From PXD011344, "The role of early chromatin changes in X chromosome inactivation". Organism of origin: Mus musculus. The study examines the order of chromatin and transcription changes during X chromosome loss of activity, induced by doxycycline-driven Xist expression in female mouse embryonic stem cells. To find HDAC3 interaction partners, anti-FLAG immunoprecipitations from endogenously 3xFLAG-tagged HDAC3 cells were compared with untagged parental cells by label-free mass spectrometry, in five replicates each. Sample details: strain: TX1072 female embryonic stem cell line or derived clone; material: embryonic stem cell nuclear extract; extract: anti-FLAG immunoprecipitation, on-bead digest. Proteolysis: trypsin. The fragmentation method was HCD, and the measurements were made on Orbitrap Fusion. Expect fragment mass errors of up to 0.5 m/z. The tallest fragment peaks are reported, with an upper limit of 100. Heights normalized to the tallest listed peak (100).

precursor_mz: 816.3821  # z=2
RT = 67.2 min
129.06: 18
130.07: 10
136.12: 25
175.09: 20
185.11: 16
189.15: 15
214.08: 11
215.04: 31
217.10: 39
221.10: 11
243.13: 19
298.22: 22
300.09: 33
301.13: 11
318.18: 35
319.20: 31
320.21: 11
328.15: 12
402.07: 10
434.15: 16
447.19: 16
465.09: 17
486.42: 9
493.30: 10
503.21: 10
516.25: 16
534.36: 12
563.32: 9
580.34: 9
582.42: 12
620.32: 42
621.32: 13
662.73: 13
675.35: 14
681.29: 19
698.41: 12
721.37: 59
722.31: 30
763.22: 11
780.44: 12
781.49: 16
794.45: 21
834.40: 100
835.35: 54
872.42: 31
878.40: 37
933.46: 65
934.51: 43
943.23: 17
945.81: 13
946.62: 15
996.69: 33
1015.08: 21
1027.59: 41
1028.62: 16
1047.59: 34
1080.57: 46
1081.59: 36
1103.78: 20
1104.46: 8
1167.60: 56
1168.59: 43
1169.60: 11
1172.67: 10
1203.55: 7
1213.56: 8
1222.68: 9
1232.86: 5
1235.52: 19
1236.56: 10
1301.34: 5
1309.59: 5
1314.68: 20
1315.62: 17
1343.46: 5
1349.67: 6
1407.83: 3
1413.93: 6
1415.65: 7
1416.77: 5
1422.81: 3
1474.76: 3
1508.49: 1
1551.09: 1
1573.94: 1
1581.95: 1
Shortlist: {"SETFSFVLTGEDGSR": 0.99}
Modified residues: none
Chemical formula: C70H106N18O27
Explained intensity: 52%
Backbone bonds with an ion: 11 of 14
Order not shown by the fragments: S1-E2, D12-S14
Assignments: 175.09 (y1) | 189.15 (a2) | 217.10 (b2) | 300.09 (b3-H2O) | 318.18 (b3) | 434.15 (y4) | 447.19 (b4-H2O) | 465.09 (b4) | 534.36 (b5-H2O) | 563.32 (y5) | 620.32 (y6) | 621.32 (y6 isotope) | 681.29 (b6-H2O) | 721.37 (y7) | 722.31 (y7 isotope) | 780.44 (b7-H2O) | 834.40 (y8) | 835.35 (y8 isotope) | 933.46 (y9) | 934.51 (y9 isotope) | 1080.57 (y10) | 1081.59 (y10 isotope) | 1167.60 (y11) | 1168.59 (y11 isotope) | 1314.68 (y12) | 1315.62 (y12 isotope) | 1415.65 (y13) | 1416.77 (y13 isotope)